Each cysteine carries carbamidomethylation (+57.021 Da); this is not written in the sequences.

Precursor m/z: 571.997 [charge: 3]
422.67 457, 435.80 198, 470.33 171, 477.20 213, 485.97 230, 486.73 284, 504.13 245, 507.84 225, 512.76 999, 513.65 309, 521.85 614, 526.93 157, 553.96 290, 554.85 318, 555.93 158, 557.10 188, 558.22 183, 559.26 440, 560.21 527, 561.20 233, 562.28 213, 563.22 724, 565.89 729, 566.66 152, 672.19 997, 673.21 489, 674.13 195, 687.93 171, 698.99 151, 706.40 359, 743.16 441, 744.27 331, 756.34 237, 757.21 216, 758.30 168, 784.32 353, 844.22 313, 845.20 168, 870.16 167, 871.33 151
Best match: ALKDESLLTAINAAGVK
Estimated probability: 0.99
Formula: C75H132N20O25; Backbone bonds with an ion: 7 of 16; Precursor neutral mass: 1712.969 Da
Marked peaks: 422.67 y9(2+), 435.80 b8(2+), 477.20 b9-18(2+), 485.97 b9(2+), 521.85 b10(2+), 557.10 b5, 559.26 y6, 565.89 prec-18(3+), 672.19 y7, 673.21 y7 iso1, 706.40 b14(2+), 743.16 y8, 784.32 b16(2+), 844.22 y9, 845.20 y9 iso1, 870.16 b8

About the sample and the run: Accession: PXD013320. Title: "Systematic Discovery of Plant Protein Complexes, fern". Sampled organism(s): Ceratopteris richardii. Native protein complexes of fern (Ceratopteris richardii) frond extract were separated by size exclusion chromatography to profile co-fractionating proteins. Runs are consecutive fractions of a single separation, with no treatment comparison. Experimental condition: run type: fraction series; material: frond extract; extract: native extract, size exclusion chromatography. Cleaved with trypsin. The measurements were made on Orbitrap Fusion. Expect fragment mass errors of up to 0.5 m/z.